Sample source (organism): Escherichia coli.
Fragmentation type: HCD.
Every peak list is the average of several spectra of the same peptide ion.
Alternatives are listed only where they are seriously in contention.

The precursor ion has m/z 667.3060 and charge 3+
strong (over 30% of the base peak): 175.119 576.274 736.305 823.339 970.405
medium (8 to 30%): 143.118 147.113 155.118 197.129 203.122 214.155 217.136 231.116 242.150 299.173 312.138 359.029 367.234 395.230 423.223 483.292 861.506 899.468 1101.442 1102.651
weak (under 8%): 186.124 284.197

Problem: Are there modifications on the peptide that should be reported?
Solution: Yes, list carbamidomethylation on C13.

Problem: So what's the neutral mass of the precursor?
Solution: The calculation (m/z − 1.00728) × 3 returns 1998.896 Da.

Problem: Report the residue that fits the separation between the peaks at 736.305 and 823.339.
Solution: The residue matching the gap of 87.034 is serine (S), residue mass 87.032.

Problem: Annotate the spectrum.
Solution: 175.119 is y1, 214.155 is a2, 242.150 is b2, 284.197 is int LGI, 299.173 is b3, 395.230 is b4-NH3, 483.292 is b5, 576.274 is y5, 736.305 is y6, 823.339 is y7, 899.468 is b9, 970.405 is y8, 1101.442 is y9

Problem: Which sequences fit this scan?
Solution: QLGIAPMTSMFSC(cam)GTNER, probability 0.99

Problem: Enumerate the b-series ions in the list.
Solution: b2, b3, b5 and b9.

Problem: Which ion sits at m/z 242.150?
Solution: m/z 242.150 is labelled b2, which refers to the first 2 residues (QL), charge 1+.

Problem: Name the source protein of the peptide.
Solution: Glucans biosynthesis protein D (mdoD, P40120), residues 271 to 288.